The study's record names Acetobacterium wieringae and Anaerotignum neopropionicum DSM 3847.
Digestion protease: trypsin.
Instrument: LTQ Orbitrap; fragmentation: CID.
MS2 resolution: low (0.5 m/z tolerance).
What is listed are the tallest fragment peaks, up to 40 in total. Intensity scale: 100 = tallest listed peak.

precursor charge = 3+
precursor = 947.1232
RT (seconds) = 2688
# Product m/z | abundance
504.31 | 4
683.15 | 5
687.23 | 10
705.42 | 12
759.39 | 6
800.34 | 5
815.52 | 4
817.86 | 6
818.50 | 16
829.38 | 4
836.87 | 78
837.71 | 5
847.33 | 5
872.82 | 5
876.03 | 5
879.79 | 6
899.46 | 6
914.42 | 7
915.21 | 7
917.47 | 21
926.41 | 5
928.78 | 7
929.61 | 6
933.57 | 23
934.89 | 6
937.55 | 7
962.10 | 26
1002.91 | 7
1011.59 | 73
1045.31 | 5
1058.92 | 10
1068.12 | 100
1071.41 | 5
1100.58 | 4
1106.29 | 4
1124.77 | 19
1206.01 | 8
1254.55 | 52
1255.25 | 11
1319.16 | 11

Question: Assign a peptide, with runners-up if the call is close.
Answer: SDEPYIIVGDGESLWTEEISDKQTK - almost certain, 99%

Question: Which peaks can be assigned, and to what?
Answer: 504.31 [y4]; 683.15 [y11²⁺]; 876.03 [y15²⁺]; 933.57 [y16²⁺]; 962.10 [y17²⁺]; 1011.59 [y18²⁺]; 1124.77 [y20²⁺]; 1254.55 [y22²⁺]; 836.87 [y22³⁺]; 1319.16 [y23²⁺]; 705.42 [b6]; 818.50 [b7]; 917.47 [b8]; 687.23 [b6-H2O]; 899.46 [b8-H2O]; 937.55 [b17-H2O²⁺]

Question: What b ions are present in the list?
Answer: b6, b7 and b8.

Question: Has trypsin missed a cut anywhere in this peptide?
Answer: The missed-cleavage count is 1, with no cut after K22.